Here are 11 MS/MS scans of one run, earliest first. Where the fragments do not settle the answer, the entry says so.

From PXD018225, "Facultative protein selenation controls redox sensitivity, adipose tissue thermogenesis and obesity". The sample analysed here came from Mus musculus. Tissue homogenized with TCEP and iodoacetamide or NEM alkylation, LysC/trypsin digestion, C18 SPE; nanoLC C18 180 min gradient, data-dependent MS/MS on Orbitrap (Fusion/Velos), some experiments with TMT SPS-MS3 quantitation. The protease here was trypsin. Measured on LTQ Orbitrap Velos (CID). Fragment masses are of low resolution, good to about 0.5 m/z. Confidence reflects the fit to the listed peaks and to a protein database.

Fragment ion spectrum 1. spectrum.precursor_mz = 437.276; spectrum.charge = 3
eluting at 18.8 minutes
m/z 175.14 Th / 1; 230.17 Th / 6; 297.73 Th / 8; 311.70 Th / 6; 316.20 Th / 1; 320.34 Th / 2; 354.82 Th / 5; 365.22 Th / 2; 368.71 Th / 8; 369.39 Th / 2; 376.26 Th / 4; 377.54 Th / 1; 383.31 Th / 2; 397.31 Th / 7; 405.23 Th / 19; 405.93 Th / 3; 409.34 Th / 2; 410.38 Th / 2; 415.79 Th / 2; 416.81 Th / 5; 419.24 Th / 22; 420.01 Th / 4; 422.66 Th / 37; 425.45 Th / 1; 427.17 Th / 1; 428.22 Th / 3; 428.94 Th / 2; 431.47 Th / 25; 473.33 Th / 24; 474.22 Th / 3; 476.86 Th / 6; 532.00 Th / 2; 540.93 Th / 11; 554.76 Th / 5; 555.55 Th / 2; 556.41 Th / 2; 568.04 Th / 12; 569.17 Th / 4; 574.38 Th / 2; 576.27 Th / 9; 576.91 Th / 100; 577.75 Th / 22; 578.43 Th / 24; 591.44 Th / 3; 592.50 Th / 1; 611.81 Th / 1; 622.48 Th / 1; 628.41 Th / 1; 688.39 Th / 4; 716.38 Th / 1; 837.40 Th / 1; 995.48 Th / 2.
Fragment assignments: none
Proposed peptide: not identified

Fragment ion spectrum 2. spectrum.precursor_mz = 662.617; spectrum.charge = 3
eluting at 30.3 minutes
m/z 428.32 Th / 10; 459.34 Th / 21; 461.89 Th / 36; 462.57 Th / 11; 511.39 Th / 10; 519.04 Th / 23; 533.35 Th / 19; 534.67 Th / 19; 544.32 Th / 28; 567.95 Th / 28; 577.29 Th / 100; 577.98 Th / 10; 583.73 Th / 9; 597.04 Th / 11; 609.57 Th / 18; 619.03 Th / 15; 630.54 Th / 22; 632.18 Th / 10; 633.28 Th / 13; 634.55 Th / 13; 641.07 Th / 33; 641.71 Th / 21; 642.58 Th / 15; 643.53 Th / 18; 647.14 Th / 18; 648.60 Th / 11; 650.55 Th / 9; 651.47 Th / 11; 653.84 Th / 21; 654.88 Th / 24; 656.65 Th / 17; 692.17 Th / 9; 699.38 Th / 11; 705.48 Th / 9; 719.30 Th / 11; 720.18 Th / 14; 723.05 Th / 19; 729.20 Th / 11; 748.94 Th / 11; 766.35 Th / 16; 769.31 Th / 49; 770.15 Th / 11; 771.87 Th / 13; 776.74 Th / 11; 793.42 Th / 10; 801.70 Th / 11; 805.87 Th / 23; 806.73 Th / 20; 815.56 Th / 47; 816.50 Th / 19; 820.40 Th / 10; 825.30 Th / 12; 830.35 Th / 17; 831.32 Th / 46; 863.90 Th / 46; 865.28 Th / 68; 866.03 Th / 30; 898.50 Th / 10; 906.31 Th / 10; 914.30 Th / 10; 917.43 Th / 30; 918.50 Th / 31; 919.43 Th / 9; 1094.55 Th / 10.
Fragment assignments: none
Proposed peptide: unidentified

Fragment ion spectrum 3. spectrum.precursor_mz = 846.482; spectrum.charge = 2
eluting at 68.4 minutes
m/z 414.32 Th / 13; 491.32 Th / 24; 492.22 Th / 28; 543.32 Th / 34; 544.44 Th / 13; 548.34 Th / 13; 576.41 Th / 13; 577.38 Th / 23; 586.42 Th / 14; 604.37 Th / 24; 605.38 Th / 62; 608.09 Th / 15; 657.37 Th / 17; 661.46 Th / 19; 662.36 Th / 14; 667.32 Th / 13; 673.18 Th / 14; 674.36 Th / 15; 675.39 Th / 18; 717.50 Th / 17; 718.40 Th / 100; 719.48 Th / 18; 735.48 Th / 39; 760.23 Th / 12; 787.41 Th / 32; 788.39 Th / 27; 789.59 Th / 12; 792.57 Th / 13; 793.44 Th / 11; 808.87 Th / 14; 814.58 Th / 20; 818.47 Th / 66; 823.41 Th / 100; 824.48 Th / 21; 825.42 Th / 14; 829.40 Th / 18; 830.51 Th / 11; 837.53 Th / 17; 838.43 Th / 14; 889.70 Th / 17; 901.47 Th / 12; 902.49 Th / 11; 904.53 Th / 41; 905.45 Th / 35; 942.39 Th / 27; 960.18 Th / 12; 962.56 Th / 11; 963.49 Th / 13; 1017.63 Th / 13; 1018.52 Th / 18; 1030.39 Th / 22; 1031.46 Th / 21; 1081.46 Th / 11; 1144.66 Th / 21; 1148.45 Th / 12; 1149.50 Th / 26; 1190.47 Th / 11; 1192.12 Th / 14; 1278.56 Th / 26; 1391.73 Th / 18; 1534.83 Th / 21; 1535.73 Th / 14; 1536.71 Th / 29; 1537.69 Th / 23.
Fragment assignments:
- y4, 788.39
- y6 +TE, 1018.52
- y7 +M, 1149.50
- y8 +E, 1278.56
- y9 +L, 1391.73
- b2 +[+229.1629]-AL, 414.32
- b3 +E, 543.32
- b4 +M, 674.36
- b6 +TE, 904.53
- precursor-H2O(2+), 837.53
- b3 13C, 544.44
- y4 13C, 789.59
Proposed peptide: [+229.1629]-ALEMTEQRQK[+229.1629] 60%

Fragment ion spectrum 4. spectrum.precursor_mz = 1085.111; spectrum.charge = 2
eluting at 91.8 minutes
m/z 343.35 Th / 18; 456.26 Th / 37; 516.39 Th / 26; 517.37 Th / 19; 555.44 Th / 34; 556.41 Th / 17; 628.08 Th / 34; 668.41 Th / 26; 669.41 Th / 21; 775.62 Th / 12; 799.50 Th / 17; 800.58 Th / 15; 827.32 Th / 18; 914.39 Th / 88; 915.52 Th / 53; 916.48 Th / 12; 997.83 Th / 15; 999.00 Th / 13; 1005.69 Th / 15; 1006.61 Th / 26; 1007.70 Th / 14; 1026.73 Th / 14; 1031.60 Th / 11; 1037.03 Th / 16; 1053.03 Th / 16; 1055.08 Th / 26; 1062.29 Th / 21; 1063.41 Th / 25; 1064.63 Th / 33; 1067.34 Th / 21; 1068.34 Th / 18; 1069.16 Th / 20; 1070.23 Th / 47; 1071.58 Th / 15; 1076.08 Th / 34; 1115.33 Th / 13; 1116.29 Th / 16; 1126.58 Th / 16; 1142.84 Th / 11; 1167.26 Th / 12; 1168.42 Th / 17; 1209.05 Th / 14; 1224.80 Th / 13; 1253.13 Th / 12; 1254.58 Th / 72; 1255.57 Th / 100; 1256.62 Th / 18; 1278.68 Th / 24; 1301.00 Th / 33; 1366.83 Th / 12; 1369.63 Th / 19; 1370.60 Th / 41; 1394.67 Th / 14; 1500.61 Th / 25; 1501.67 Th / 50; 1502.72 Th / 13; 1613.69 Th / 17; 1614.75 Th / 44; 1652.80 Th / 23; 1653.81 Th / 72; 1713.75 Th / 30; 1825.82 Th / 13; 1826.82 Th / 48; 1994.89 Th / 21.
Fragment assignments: none
Proposed peptide: unknown

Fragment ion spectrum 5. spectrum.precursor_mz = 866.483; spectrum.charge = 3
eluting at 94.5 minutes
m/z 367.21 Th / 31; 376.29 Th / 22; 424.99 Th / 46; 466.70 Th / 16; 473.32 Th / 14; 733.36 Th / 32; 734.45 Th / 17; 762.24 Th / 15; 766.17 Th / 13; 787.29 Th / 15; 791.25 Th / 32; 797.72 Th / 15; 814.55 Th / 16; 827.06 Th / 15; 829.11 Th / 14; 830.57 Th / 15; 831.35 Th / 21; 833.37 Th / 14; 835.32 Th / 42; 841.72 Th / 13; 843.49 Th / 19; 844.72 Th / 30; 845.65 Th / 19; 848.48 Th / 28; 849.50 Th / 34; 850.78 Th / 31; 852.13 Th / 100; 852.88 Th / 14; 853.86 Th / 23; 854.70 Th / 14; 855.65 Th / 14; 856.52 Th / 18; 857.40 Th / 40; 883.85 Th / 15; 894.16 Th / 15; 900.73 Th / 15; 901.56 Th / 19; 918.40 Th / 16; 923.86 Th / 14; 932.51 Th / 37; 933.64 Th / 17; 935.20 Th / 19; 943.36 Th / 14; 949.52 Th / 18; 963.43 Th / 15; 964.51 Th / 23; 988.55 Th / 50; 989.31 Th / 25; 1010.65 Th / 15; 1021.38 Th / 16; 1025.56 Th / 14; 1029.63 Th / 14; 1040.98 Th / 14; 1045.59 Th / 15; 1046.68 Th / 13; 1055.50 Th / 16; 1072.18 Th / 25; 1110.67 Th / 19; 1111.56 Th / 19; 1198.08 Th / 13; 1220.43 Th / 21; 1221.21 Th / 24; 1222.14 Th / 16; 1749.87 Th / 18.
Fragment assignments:
- y1 +K[+229.1629], 376.29
- y4 +LED, 733.36
- y5 +D, 848.48
- y5(2+), 424.99
- b6, 988.55
- b11(2+), 797.72
- b12 +R, 1749.87
- y2-H2O, 473.32
- y5-NH3, 831.35
- b5-NH3, 843.49
- b16(2+) or y16(2+), 1111.56
- y4 13C, 734.45
Proposed peptide: [+229.1629]-M[+15.9949]ELLQQAHQRIRDLEDK[+229.1629] 60%

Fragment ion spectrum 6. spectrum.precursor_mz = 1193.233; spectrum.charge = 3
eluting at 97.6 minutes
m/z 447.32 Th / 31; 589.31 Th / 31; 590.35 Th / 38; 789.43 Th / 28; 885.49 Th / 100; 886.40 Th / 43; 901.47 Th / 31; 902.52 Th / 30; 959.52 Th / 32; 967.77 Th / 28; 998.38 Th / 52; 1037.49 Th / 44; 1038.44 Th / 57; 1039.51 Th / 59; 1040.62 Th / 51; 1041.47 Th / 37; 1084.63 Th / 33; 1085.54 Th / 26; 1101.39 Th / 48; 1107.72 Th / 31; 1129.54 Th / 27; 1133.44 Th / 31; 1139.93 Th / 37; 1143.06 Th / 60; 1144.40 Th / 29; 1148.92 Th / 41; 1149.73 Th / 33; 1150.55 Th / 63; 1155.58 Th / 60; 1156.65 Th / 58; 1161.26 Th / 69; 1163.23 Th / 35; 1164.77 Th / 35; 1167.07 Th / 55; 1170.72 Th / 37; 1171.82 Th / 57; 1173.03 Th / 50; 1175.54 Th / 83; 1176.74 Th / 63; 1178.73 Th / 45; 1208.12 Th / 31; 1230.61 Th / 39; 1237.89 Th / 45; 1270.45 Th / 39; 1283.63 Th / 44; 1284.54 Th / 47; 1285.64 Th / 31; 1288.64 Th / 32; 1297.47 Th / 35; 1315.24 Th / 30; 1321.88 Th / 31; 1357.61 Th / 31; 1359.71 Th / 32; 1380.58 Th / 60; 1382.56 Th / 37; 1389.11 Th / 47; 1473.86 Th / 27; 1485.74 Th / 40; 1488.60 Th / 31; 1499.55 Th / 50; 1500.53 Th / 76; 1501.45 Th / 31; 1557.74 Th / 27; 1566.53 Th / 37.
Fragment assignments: none
Proposed peptide: unassigned

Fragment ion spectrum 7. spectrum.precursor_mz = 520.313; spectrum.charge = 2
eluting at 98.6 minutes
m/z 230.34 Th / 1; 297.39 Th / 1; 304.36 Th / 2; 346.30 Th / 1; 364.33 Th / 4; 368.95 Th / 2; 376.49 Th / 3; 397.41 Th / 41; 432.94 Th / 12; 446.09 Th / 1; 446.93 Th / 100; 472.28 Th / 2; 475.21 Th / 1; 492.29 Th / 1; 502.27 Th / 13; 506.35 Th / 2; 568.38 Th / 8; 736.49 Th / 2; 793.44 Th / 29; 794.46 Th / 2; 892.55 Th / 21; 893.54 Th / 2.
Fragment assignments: none
Proposed peptide: not identified

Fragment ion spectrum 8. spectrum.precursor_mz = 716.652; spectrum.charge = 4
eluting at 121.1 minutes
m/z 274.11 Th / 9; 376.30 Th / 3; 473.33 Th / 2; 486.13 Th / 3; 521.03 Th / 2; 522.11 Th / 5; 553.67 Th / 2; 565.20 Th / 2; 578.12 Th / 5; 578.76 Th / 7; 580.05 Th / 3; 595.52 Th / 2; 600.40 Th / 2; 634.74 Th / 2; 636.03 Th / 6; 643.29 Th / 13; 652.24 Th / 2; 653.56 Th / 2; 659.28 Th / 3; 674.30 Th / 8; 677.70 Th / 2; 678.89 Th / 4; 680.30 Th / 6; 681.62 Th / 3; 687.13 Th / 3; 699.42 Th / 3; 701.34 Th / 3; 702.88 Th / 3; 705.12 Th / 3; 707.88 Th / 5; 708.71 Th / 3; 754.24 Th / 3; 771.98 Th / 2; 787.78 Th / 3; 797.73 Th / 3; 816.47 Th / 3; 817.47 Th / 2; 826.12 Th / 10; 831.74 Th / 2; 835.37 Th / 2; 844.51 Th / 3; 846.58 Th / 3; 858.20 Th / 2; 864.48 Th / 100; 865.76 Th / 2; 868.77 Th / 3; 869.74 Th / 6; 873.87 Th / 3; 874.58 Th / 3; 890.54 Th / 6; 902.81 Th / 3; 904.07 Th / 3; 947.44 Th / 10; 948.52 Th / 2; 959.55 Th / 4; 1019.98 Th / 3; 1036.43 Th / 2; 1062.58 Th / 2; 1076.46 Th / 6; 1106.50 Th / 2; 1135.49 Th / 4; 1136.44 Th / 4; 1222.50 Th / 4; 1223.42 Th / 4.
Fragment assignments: none
Proposed peptide: unassigned

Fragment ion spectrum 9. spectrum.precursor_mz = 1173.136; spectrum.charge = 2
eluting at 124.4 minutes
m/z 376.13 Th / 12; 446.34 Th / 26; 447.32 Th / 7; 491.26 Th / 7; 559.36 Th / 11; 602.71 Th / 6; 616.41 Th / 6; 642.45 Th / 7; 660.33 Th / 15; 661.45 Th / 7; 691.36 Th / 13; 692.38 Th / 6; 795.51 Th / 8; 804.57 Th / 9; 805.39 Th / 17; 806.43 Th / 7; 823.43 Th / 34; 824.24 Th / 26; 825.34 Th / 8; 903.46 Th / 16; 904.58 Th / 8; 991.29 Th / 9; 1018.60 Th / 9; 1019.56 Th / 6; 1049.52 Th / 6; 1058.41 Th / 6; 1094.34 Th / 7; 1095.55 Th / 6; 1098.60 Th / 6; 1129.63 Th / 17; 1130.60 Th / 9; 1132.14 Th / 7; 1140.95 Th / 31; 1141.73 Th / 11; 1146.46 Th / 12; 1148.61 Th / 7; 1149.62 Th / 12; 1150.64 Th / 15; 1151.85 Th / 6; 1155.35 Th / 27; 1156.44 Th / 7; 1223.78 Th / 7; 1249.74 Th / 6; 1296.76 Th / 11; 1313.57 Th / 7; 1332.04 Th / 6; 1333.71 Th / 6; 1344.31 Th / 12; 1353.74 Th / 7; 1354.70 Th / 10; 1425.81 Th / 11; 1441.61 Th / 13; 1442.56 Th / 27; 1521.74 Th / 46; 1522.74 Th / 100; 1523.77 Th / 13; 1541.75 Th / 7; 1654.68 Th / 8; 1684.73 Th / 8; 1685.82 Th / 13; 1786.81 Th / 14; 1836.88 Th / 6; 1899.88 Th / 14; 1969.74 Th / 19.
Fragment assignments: none
Proposed peptide: none found

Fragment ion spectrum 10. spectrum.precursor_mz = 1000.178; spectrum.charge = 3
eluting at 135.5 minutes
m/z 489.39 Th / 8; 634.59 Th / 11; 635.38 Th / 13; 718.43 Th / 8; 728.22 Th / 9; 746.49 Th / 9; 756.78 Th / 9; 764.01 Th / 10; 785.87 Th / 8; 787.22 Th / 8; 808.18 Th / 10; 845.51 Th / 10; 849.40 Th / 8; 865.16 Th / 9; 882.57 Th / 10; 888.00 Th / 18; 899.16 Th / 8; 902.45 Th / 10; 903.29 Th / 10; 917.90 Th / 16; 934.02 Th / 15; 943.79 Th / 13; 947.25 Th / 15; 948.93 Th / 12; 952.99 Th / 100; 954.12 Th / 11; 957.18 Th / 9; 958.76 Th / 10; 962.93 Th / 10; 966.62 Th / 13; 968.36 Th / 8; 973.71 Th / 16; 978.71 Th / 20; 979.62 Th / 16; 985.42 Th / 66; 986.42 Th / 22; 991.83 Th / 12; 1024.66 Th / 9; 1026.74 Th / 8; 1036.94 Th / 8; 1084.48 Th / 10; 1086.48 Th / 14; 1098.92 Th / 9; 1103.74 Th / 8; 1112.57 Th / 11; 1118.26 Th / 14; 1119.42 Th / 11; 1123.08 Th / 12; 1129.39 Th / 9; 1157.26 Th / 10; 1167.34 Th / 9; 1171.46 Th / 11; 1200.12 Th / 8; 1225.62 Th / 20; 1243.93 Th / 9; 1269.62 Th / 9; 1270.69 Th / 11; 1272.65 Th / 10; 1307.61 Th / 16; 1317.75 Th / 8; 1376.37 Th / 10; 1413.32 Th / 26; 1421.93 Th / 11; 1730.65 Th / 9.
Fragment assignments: none
Proposed peptide: not identified

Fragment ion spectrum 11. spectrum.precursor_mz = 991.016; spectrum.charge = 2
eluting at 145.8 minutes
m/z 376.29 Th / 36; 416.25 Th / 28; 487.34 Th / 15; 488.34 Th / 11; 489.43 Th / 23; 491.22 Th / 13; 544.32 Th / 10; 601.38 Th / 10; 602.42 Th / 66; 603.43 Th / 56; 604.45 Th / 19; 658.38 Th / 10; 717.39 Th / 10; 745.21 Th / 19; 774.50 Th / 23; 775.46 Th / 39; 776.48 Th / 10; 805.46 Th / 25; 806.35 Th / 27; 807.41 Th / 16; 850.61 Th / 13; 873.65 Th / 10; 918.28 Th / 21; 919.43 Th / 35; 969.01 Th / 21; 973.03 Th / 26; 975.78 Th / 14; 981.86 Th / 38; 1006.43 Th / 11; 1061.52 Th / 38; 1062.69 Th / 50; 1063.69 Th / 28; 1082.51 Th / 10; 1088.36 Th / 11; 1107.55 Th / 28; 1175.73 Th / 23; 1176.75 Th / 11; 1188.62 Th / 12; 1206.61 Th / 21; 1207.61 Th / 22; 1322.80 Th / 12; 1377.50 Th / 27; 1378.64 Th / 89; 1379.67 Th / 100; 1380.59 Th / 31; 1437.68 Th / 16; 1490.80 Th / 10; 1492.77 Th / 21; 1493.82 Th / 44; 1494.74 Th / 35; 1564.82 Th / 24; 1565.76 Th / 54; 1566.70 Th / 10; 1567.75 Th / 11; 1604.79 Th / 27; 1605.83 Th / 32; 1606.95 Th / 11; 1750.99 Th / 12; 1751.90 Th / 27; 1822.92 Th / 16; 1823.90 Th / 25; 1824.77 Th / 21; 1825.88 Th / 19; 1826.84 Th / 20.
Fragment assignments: none
Proposed peptide: not identified